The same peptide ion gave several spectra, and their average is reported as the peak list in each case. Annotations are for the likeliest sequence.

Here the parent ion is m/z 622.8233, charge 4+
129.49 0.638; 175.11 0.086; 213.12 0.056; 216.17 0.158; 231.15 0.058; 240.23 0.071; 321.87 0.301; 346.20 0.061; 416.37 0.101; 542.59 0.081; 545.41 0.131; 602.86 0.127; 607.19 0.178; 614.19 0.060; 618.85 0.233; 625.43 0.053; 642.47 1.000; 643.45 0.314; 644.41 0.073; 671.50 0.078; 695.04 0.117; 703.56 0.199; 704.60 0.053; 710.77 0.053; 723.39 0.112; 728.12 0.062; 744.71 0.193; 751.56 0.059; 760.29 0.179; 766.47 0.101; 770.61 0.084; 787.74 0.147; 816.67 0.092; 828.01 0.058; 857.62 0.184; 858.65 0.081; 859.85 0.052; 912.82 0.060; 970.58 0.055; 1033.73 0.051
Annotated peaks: y1 at 175.11; y3 at 416.37; y4 at 545.41; y5 at 642.47; y5++ at 321.87; y6 at 770.61; y7 at 857.62; y8 at 970.58; y9++ at 542.59; y17+++ at 710.77; y18+++ at 744.71; y19+++ at 787.74; b2++ at 129.49; b11++ at 703.56; b12++ at 760.29; b13++ at 816.67; y5-NH3 at 625.43; b2-H2O at 240.23; y5 isotope at 643.45; y7 isotope at 858.65
Best hit: KETELEM[Oxidation]QREDLLSKPEQIR
Chance of being right: 0.99
Molecular formula: C104H178N30O38S; Cleavages seen: 11 of 19

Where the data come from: The biological material was derived from Zea mays. Fragmentation by HCD. Fragments were measured at unit resolution, so match them within 0.5 m/z.